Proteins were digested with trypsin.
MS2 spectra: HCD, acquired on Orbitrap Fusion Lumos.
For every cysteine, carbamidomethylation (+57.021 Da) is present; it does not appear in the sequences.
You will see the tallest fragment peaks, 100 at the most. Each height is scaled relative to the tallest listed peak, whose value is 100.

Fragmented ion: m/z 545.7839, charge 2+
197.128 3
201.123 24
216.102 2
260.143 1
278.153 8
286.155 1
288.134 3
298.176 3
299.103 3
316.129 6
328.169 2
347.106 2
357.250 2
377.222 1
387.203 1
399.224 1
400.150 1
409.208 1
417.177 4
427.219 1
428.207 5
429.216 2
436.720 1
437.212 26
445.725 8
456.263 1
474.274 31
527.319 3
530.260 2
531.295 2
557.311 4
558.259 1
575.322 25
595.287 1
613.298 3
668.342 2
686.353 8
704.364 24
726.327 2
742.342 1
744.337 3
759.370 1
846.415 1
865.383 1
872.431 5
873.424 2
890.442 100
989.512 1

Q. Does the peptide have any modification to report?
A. No, there is none to report.

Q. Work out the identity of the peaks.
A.
278.153	y2
377.222	y3
474.274	y4
575.322	y5
704.364	y6
890.442	y7
445.725	y7++
989.512	y8
201.123	b2
387.203	b3
260.143	y2-H2O
456.263	y4-H2O
557.311	y5-H2O
686.353	y6-H2O
872.431	y7-H2O
873.424	y7-NH3
436.720	y7-H2O++
437.212	y7-NH3++
197.128	int(PV)
286.155	int(VW)
288.134	int(WE-CO)
298.176	int(TPV)
316.129	int(WE)
328.169	int(PVM)
417.177	int(WET)
427.219	int(ETPV)
429.216	int(TPVM)

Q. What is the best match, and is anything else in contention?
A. TVWETPVMK
P(correct): 99%

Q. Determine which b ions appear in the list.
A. b2 and b3.

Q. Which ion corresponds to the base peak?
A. The peak at m/z 890.442 comes from y7, that is, the last 7 residues (WETPVMK), charge 1+.

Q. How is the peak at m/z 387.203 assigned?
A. The peak at m/z 387.203 belongs to b3, i.e. the first 3 residues (TVW), charge 1+.